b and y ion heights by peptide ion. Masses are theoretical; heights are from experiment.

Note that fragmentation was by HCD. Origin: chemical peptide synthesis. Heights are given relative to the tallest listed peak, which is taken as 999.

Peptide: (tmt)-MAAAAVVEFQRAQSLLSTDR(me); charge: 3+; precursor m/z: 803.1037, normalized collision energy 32
189.135	999	y1
361.211	529	b1
432.248	390	b2
492.241	80	y4
503.285	350	b3
574.322	260	b4
605.325	70	y5
645.359	529	b5
702.387	150	b11++
718.386	589	y12++
737.906	40	b12++
744.428	709	b6
782.908	50	y13++
801.935	80	b13++
805.441	170	y7
832.442	100	y14++
843.496	320	b7
845.451	110	b14++
881.976	70	y15++
901.993	120	b15++
917.495	130	y16++
933.500	80	y8
953.013	170	y17++
958.535	140	b16++
972.539	470	b8
988.532	210	y18++
1002.051	80	b17++
1004.537	150	y9
1024.050	330	y19++
1110.088	569	b19++
1119.607	170	b9

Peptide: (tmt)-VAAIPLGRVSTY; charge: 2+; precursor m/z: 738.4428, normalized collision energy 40
182.081	80	y1
283.129	70	y2
329.239	549	b1
370.161	10	y3
400.276	609	b2
471.313	999	b3
504.332	80	b8++
584.397	679	b4
597.382	10	b10++
625.330	20	y5
681.450	10	b5
682.352	30	y6
794.534	40	b6
795.436	10	y7
892.489	190	y8
1005.573	40	y9
1076.610	50	y10
1147.647	110	y11

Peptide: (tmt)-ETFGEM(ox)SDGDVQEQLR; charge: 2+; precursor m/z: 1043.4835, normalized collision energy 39
175.119	569	y1
288.203	130	y2
359.213	959	b1
416.262	370	y3
460.260	569	b2
545.304	90	y4
607.329	330	b3
664.350	300	b4
673.363	110	y5
772.431	999	y6
793.393	430	b5
887.458	30	y7
940.428	30	b6
944.480	779	y8
1059.506	130	y9
1142.487	20	b8
1146.539	100	y10
1314.536	30	b10

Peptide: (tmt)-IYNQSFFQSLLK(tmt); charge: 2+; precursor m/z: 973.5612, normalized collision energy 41
343.254	999	b1
376.276	859	y1
489.360	480	y2
506.318	450	b2
602.444	220	y3
620.361	430	b3
689.476	330	y4
748.419	390	b4
817.534	90	y5
835.451	420	b5
964.603	140	y6
982.520	290	b6
1111.671	70	y7
1129.588	170	b7
1198.703	80	y8
1257.646	130	b8
1344.679	80	b9
1440.805	40	y10
1457.763	20	b10
1603.868	20	y11